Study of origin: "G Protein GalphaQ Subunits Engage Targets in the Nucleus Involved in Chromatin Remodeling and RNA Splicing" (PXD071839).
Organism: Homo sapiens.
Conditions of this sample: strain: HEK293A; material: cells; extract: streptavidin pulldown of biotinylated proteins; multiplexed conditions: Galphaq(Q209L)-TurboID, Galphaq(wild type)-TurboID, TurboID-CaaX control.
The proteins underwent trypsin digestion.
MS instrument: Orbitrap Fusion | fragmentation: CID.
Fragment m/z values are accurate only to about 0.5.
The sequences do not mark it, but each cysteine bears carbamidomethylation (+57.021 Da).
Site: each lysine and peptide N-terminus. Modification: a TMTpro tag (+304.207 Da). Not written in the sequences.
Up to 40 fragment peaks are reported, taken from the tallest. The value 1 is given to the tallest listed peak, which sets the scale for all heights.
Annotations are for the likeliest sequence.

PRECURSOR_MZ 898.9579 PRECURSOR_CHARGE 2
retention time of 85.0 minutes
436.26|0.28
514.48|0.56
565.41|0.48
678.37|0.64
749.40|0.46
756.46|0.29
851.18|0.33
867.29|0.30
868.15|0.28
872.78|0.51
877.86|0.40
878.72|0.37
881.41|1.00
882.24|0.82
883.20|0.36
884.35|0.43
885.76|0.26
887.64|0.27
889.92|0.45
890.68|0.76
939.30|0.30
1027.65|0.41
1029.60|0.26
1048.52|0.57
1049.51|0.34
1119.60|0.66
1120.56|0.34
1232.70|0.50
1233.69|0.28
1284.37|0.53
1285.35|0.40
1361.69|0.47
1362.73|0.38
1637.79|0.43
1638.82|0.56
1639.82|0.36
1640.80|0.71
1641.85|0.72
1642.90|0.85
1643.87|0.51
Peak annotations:
| m/z | ion |
|---|---|
| 1048.52 | y11 |
| 1119.60 | y12 +A |
| 1232.70 | y13 +L |
| 1361.69 | y14 +E |
| 436.26 | b1 +M |
| 565.41 | b2 +E |
| 678.37 | b3 +L |
| 749.40 | b4 +A |
| 889.92 | p-18^2 |
| 1049.51 | y11 isotope |
| 1120.56 | y12 isotope |
| 1233.69 | y13 isotope |
| 1362.73 | y14 isotope |
Peptide call: MELAGSNTTASSPAR (90%)
Modified residues: only the fixed ones | Chemical formula: C67[13C]7H126N20[15N]2O27S | Precursor mass error: -2.6 ppm | Explained intensity: 31% | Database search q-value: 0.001 | Source protein: Bromodomain adjacent to zinc finger domain protein 2A (BAZ2A, Q9UIF9) | Measured neutral mass: 1795.901 Da | Order not shown by the fragments: G5-R15